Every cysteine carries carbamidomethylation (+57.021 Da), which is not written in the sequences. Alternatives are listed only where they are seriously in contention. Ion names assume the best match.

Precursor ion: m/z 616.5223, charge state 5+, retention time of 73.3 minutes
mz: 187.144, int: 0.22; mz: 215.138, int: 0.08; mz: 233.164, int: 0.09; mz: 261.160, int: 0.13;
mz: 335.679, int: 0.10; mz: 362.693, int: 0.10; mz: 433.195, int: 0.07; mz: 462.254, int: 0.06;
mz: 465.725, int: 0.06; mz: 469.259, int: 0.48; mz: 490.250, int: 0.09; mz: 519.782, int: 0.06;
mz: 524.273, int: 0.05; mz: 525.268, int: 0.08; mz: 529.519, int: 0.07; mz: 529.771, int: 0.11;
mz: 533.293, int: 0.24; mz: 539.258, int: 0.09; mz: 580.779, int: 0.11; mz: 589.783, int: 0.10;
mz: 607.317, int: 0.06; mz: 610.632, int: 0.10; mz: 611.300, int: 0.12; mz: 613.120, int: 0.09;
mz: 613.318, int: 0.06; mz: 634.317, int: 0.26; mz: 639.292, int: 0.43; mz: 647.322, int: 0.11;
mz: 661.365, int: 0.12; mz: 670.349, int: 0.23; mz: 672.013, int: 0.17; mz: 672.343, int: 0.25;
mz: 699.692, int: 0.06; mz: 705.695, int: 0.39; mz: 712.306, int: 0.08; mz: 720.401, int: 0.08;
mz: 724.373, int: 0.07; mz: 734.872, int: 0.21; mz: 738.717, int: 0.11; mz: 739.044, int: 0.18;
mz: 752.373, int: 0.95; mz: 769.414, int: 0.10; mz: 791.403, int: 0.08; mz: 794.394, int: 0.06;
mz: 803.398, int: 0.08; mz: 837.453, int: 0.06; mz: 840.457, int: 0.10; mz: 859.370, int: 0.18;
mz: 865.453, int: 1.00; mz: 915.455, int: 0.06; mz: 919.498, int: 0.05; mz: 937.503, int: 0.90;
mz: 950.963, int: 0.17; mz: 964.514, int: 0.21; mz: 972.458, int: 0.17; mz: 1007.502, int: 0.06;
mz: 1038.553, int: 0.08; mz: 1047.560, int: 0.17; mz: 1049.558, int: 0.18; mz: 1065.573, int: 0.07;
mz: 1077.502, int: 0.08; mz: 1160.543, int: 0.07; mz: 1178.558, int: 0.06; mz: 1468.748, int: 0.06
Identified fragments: {"462.254": "y4", "533.293": "y5", "670.349": "y6", "335.679": "y6^2", "769.414": "y7", "840.457": "y8", "937.503": "y9", "469.259": "y9^2", "1038.553": "y10", "519.782": "y10^2", "1468.748": "y14", "734.872": "y14^2", "490.250": "y14^3", "803.398": "y15^2", "915.455": "y17^2", "610.632": "y17^3", "950.963": "y18^2", "634.317": "y18^3", "1007.502": "y19^2", "672.013": "y19^3", "705.695": "y20^3", "738.717": "y21^3", "639.292": "b5", "752.373": "b6", "865.453": "b7", "964.514": "b8", "1065.573": "b9", "919.498": "y9-18", "794.394": "y15-18^2", "1047.560": "b9-18", "724.373": "a6", "613.120": "p-17^5", "187.144": "int TL-28", "215.138": "int TL", "433.195": "int ASHH", "613.318": "p-17^5 isotope", "672.343": "y19^3 isotope"}
Proposed sequence: (+27.99)-LLSHCLLVTLASHHPADFTPAVHASLDK
P(correct): 85%
Competing matches: anything else, 15%
PTMs: formylation on the N-terminus
Formula: C138H216N38O40S
Calculated monoisotopic mass: 3077.5757 Da
Bonds covered: 16 of 27
Observed mass: 3077.575 Da
Residues whose order the peaks leave open: L1-C5, S12-H13, P15-F18, S25-K28

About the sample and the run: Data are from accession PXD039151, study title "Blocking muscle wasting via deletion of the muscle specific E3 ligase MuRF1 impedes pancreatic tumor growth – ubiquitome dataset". The sample material stems from Mus musculus. Sample details: material: tibialis anterior muscle (pooled); extract: diGly (K-ε-GG) ubiquitin remnant peptide enrichment. Enzyme: trypsin. Instrument: Orbitrap Fusion Lumos (fragmentation by HCD).